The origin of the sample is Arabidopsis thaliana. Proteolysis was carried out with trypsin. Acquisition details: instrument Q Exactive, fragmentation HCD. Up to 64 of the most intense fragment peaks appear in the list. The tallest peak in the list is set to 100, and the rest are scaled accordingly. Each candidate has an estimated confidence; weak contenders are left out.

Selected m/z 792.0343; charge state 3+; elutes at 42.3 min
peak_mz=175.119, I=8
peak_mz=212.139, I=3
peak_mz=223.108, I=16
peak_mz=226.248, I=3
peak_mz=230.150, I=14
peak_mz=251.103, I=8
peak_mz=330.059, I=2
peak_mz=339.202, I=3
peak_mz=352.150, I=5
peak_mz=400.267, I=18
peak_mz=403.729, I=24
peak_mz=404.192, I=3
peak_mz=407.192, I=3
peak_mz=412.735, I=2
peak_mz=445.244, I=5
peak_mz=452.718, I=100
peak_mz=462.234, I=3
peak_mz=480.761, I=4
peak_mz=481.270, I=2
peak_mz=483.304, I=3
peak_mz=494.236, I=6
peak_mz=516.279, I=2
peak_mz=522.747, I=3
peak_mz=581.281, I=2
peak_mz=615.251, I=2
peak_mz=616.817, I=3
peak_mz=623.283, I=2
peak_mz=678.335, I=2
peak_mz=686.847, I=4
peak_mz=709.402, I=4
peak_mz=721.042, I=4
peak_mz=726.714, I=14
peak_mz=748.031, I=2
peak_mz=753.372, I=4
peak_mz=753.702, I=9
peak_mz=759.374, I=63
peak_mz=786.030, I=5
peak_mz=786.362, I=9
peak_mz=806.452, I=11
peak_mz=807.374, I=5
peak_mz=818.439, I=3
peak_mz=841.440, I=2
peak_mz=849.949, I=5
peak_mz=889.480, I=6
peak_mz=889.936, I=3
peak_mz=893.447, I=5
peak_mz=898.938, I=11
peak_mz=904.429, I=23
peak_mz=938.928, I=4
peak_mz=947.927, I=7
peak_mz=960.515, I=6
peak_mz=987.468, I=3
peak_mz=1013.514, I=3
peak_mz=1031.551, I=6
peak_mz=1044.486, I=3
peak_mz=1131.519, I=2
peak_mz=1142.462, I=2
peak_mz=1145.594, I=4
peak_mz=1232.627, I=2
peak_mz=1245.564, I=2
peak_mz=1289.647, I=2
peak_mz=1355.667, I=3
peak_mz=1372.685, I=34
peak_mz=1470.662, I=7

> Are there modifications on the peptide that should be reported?
Yes. The peptide carries the following: phosphorylation on T14 and phosphorylation on T18.

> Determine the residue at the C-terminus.
R (arginine).

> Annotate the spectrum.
{"y1": 175.12, "y3": 400.27, "y4": 581.28, "y6": 807.37, "y6++": 404.19, "y7": 904.43, "y7++": 452.72, "y9": 1142.46, "y10++": 615.25, "y17++": 947.93, "b2": 251.10, "b3": 352.15, "b7": 818.44, "b8": 889.48, "b8++": 445.24, "b9": 960.52, "b9++": 480.76, "b10": 1031.55, "b10++": 516.28, "b11": 1145.59, "b12": 1232.63, "b12++": 616.82, "b13": 1289.65, "b14": 1470.66, "y4-H3PO4": 483.30, "y6-H3PO4": 709.40, "y7-H3PO4": 806.45, "y7-H3PO4++": 403.73, "y8-H3PO4": 987.47, "y8-H3PO4++": 494.24, "y9-H3PO4": 1044.49, "y9-H3PO4++": 522.75, "y10-H3PO4": 1131.52, "y11-H3PO4": 1245.56, "y11-H3PO4++": 623.28, "y17-H3PO4++": 898.94, "y19-H3PO4++": 1013.51, "b4-H2O": 462.23, "b14-H3PO4": 1372.69, "b14-H3PO4++": 686.85, "b18-H3PO4++": 938.93, "a2": 223.11, "precursor-H3PO4+++": 759.37, "precursor-H2O+++": 786.03, "precursor-NH3+++": 786.36, "int TK-H2O": 212.14, "int TK": 230.15, "int PLQ": 339.20}

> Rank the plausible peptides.
1. SYTKPLQAAANSGT[Phospho]PPET[Phospho]PKR (confident)

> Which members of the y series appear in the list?
y1, y3, y4, y6, y7, y9, y10 and y17.